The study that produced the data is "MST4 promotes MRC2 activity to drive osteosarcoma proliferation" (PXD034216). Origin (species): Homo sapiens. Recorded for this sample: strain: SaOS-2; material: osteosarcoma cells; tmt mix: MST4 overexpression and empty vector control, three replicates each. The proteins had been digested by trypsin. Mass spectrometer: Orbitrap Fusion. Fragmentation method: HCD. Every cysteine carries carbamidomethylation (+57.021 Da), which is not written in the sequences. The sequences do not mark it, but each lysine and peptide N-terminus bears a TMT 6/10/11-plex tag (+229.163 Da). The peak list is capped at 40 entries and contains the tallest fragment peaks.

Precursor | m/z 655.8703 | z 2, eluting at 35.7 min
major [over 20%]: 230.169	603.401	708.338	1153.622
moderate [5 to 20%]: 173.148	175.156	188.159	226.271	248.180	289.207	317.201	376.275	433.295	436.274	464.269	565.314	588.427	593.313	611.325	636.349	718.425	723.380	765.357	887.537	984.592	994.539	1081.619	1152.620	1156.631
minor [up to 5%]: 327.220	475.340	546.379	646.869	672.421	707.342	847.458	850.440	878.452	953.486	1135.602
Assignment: SFEN[Deamidated]GIGK, probability 99%
Molecular formula: C53[13C]8H97N11[15N]2O18; Mass error: -1.8 ppm; Matched intensity: 64%; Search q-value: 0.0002; Stretches of unproven order: none
Interpreted peaks:
230.17 → tag ion
289.21 → a1+
317.20 → b1+
376.28 → y1+
433.30 → y2+
436.27 → a2+
464.27 → b2+
546.38 → y3+
565.31 → a3+
593.31 → b3+
603.40 → y4+
646.87 → precursor-H2O++
708.34 → b4+
718.43 → y5+
765.36 → b5+
878.45 → b6+
994.54 → y7+